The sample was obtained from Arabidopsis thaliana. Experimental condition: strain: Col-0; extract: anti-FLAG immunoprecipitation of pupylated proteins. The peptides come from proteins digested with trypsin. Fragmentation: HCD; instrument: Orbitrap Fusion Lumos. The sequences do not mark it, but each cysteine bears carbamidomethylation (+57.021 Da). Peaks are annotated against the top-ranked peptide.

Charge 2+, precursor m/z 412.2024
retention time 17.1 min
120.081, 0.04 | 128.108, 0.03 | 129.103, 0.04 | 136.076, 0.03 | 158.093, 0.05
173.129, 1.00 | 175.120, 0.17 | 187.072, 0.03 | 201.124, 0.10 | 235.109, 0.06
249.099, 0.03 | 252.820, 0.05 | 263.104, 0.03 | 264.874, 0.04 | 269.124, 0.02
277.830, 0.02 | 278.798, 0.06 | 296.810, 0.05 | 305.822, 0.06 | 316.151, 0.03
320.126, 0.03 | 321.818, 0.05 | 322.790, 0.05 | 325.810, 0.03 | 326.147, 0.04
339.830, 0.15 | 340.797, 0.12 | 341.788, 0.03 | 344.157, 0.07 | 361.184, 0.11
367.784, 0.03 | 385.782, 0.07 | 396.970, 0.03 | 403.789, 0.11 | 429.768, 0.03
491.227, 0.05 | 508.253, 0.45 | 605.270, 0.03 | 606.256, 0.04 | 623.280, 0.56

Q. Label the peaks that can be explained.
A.
175.12  y1 +R
361.18  y3 +GE
508.25  y4 +F
623.28  y5 +D
201.12  b2 +SL
316.15  b3 +D
158.09  y1-NH3
344.16  y3-NH3
491.23  y4-NH3
605.27  y5-H2O
606.26  y5-NH3
173.13  a2
187.07  internal GE
235.11  internal DF-CO
263.10  internal DF
320.13  internal DFG
120.08  F immonium

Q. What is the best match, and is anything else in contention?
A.
1. SLDFGER | 0.95

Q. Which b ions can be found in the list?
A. b2 and b3.

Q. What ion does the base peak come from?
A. m/z 173.129 is identified as a2, representing the first 2 residues (SL), charge 1+, minus CO.